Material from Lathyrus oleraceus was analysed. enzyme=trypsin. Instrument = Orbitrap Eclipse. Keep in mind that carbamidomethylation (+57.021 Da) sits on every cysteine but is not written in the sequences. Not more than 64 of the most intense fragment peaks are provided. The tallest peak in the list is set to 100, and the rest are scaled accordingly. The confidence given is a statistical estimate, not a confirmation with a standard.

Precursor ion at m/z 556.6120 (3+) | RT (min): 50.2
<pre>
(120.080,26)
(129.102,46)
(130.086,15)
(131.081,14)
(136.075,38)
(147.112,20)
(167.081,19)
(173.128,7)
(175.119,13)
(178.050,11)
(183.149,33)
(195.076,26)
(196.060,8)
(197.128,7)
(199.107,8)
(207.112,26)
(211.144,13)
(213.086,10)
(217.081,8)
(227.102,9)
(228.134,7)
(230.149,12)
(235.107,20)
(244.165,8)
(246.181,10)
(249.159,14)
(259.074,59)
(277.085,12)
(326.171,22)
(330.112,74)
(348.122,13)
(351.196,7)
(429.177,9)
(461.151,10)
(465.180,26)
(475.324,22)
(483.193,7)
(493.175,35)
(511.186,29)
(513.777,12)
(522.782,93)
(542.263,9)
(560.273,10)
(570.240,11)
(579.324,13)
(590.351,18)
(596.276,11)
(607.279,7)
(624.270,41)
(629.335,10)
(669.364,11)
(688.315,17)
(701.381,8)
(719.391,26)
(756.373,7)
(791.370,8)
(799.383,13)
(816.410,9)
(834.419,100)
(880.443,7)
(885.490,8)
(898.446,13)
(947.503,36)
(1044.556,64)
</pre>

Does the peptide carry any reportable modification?
Yep: oxidation on M2.

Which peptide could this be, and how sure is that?
* EM[Oxidation]AYIPLDEDTKVK, confident

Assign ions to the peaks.
129.102 y(1)-H2O; 130.086 y(1)-NH3; 136.075 immonium Y; 147.112 y(1); 183.149 internal IP-CO; 207.112 internal AY-CO; 211.144 internal IP; 213.086 b(2)-CH4SO; 217.081 internal DT; 230.149 internal TK; 235.107 internal AY; 246.181 y(2); 259.074 b(2)-H2O; 277.085 b(2); 326.171 internal PLD; 330.112 b(3)-H2O; 348.122 b(3); 351.196 y(6)-H2O^2; 461.151 internal DEDT; 475.324 y(4); 483.193 a(4); 493.175 b(4)-H2O; 511.186 b(4); 513.777 y(9)-H2O^2; 522.782 y(9)^2; 560.273 b(5)-CH4SO; 570.240 internal PLDED; 579.324 y(10)^2; 590.351 y(5); 596.276 a(5); 624.270 b(5); 701.381 y(6)-H2O; 719.391 y(6); 947.503 y(8); 1044.556 y(9)

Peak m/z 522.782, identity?
The identity of the m/z 522.782 peak is y(9)^2: the last 9 residues (PLDEDTKVK), charge 2+.

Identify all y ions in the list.
y1, y2, y4, y5, y6, y8, y9 and y10.